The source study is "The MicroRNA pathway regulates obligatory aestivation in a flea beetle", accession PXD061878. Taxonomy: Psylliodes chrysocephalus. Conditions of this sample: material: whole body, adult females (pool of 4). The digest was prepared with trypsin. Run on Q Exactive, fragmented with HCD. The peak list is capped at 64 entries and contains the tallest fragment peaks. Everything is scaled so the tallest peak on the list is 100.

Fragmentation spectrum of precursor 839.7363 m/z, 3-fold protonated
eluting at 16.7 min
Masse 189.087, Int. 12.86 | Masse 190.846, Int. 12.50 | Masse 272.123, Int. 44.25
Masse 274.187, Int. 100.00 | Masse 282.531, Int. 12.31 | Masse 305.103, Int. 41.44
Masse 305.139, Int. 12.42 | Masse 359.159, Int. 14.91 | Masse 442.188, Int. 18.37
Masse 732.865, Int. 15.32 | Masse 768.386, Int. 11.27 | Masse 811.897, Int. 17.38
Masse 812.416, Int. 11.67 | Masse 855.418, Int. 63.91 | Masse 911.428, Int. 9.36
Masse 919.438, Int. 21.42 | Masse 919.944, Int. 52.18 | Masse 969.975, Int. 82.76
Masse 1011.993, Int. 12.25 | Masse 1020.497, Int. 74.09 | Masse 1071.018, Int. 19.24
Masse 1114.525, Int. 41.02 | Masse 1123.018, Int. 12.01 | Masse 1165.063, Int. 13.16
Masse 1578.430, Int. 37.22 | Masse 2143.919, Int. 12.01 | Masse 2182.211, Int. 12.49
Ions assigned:
| m/z | ion |
|---|---|
| 189.087 | b2 |
| 272.123 | b3-H2O |
| 274.187 | y2 |
| 359.159 | b4-H2O |
| 732.865 | y13(2+) |
| 768.386 | y14(2+) |
| 811.897 | y15(2+) |
| 855.418 | y16(2+) |
| 919.438 | y17(2+) |
| 969.975 | y18(2+) |
| 1011.993 | y19-NH3(2+) |
| 1020.497 | y19(2+) |
| 1071.018 | y20(2+) |
| 1114.525 | y21(2+) |
| 1165.063 | y22(2+) |
Ranked matches:
  STTSTTTQSSAGQDLAHRPSNDVR - very likely
Modifications: none
Formula: C99H165N35O42
Error: +0.8 ppm
Bond coverage: 11 of 23
Neutral mass: 2516.187 Da
Residues whose order the peaks leave open: S1-T2, G12-D22, V23-R24